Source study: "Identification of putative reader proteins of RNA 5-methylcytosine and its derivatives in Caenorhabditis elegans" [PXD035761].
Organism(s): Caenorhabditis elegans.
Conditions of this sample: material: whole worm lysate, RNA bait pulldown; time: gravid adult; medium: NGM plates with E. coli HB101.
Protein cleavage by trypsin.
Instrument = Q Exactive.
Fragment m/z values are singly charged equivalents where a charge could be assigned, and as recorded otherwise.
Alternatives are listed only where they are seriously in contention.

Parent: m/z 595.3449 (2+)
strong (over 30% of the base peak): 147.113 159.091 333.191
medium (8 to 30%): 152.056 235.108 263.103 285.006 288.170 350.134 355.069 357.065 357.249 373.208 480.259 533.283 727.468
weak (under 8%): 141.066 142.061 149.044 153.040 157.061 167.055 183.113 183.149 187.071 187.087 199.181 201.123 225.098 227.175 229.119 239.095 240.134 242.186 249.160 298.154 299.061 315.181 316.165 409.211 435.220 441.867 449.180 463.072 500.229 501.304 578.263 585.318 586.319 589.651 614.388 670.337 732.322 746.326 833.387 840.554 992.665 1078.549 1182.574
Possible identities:
1. GEYLLLKPEK (prob. 0.99)
Mods: none
Theoretical neutral mass: 1188.6754 Da
Error: -0.1 ppm
Share of listed intensity explained: 20%
Cleavages seen: 7 of 9
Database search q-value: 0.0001
Stretches of unproven order: G1-E2, P8-E9
Peak identities: {"y1": 147.113, "y3": 373.208, "b3": 350.134, "y6": 727.468, "b2": 187.071, "y4": 501.304, "y5": 614.388, "y7": 840.554}